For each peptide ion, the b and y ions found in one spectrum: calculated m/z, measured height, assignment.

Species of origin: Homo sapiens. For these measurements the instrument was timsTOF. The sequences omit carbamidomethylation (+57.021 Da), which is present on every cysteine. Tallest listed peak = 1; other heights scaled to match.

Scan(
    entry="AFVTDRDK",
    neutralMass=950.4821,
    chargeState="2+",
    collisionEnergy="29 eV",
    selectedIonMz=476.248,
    data={219.113: (0.69, "b2"), 418.241: (0.55, "y3"), 533.268: (0.30, "y4"), 534.256: (0.15, "b5"), 634.315: (0.84, "y5"), 733.384: (1.00, "y6"), 880.452: (0.43, "y7")}
)

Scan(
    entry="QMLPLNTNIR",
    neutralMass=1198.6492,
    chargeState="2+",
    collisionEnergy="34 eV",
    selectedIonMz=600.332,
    data={260.106: (0.11, "b2"), 373.190: (0.15, "b3"), 402.246: (0.14, "y3"), 503.294: (0.26, "y4"), 583.327: (0.18, "b5"), 617.337: (0.24, "y5"), 730.421: (0.16, "y6"), 827.473: (1.00, "y7"), 940.557: (0.18, "y8"), 1071.598: (0.05, "y9")}
)

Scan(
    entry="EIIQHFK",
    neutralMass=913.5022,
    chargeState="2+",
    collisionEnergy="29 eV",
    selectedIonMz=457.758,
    data={431.240: (0.51, "y3"), 559.299: (0.75, "y4"), 672.383: (1.00, "y5"), 768.404: (0.68, "b6"), 785.467: (0.32, "y6")}
)

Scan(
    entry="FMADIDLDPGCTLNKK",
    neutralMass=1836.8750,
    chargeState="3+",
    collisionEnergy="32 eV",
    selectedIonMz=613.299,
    data={350.153: (0.17, "b3"), 389.251: (0.09, "y3"), 459.247: (0.51, "y8²⁺"), 465.180: (0.19, "b4"), 502.335: (0.09, "y4"), 516.761: (0.25, "y9²⁺"), 573.303: (0.30, "y10²⁺"), 578.264: (0.11, "b5"), 603.382: (0.29, "y5"), 630.816: (0.15, "y11²⁺"), 687.358: (0.22, "y12²⁺"), 693.291: (0.17, "b6"), 744.872: (0.14, "y13²⁺"), 763.413: (0.18, "y6"), 780.390: (0.22, "y14²⁺"), 806.375: (0.20, "b7"), 820.435: (0.15, "y7"), 845.911: (0.26, "y15²⁺"), 917.487: (1.00, "y8"), 1032.514: (0.22, "y9"), 1145.598: (0.16, "y10"), 1260.625: (0.10, "y11")}
)

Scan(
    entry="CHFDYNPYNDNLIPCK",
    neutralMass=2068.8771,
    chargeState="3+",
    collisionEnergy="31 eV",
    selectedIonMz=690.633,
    data={307.143: (0.60, "y2"), 404.196: (0.37, "y3"), 467.679: (0.35, "b7²⁺"), 517.280: (0.14, "y4"), 560.192: (0.33, "b4"), 674.322: (0.19, "y11²⁺"), 720.767: (0.56, "b11²⁺"), 723.255: (0.30, "b5"), 777.309: (0.41, "b12²⁺"), 837.298: (1.00, "b6"), 859.434: (0.37, "y7"), 973.477: (0.21, "y8"), 1097.415: (0.11, "b8"), 1136.541: (0.44, "y9")}
)

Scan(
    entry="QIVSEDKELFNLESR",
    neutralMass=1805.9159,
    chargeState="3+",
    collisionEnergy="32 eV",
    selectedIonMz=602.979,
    data={391.194: (0.59, "y3"), 504.278: (0.39, "y4"), 568.309: (0.38, "y9²⁺"), 618.321: (0.51, "y5"), 625.822: (0.56, "y10²⁺"), 733.860: (0.40, "y12²⁺"), 765.389: (1.00, "y6"), 783.394: (0.38, "y13²⁺"), 878.473: (0.34, "y7"), 1007.516: (0.54, "y8")}
)

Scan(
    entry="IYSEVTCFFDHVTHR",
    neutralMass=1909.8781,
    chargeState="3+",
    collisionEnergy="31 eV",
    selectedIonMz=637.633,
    data={277.155: (0.73, "b2"), 413.226: (0.54, "y3"), 609.777: (0.71, "y9²⁺"), 649.353: (0.38, "y5"), 660.301: (0.86, "y10²⁺"), 709.835: (0.75, "y11²⁺"), 764.380: (0.60, "y6"), 774.357: (0.47, "y12²⁺"), 817.873: (0.53, "y13²⁺"), 899.404: (1.00, "y14²⁺"), 911.448: (0.82, "y7"), 1058.517: (0.31, "y8"), 1218.547: (0.41, "y9"), 1418.663: (0.14, "y11")}
)

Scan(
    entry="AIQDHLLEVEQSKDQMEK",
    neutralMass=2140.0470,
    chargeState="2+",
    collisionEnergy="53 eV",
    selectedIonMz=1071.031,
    data={407.196: (0.64, "y3"), 535.254: (0.71, "y4"), 565.273: (0.94, "b5"), 650.281: (0.31, "y5"), 678.357: (1.00, "b6"), 791.441: (0.59, "b7"), 865.408: (0.58, "y7"), 920.484: (0.71, "b8"), 1019.552: (0.95, "b9"), 1122.510: (0.30, "y9"), 1148.595: (0.69, "b10"), 1350.621: (0.31, "y11"), 1491.780: (0.47, "b13")}
)